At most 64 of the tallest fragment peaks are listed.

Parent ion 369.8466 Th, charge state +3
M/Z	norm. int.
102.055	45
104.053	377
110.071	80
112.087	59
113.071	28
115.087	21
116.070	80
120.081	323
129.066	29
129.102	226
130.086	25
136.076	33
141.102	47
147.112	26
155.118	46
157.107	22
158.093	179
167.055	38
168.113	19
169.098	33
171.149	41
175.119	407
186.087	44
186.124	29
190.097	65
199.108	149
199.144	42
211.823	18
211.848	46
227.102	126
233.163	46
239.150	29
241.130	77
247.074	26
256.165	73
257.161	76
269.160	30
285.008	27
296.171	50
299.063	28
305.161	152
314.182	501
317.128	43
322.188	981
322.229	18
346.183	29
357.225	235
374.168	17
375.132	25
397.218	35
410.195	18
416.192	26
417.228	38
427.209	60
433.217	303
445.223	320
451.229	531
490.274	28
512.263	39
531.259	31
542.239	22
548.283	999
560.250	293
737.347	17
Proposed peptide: KGAGMDPEFR - confident, 99%
PTMs: none
Molecular formula: C47H74N14O15S
Calculated monoisotopic mass: 1106.5179 Da
Precursor mass error: +0.1 ppm
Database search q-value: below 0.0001
Protein match: Arginine decarboxylase (speA, P21885)
Precursor neutral mass: 1106.518 Da
Peak labels: imm(E) (102.06), imm(M) (104.05), imm(R-NH3) (112.09), b(3)-H2O(2+) (120.08), GA internal (129.07), y(1)-H2O (157.11), y(1)-NH3 (158.09), b(2)-H2O (168.11), b(2)-NH3 (169.10), y(1) (175.12), GAG internal (186.09), b(2) (186.12), PE-CO internal (199.11), PE internal (227.10), b(3)-H2O (239.15), MD internal (247.07), b(3) (257.16), b(4)-H2O (296.17), y(2)-NH3 (305.16), b(4) (314.18), GAGM internal (317.13), y(2) (322.19), PEF internal (374.17), AGMD internal (375.13), a(5) (417.23), b(5)-H2O (427.21), y(3)-H2O (433.22), b(5) (445.22), y(3) (451.23), y(4)-NH3 (531.26), b(6)-H2O (542.24), y(4) (548.28), b(6) (560.25)

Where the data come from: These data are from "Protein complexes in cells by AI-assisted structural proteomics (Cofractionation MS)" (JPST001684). Material from Bacillus subtilis subsp. subtilis str. 168 was analysed. Conditions of this sample: strain: 168. The peptides come from proteins digested with trypsin. The instrument in this experiment was Q Exactive.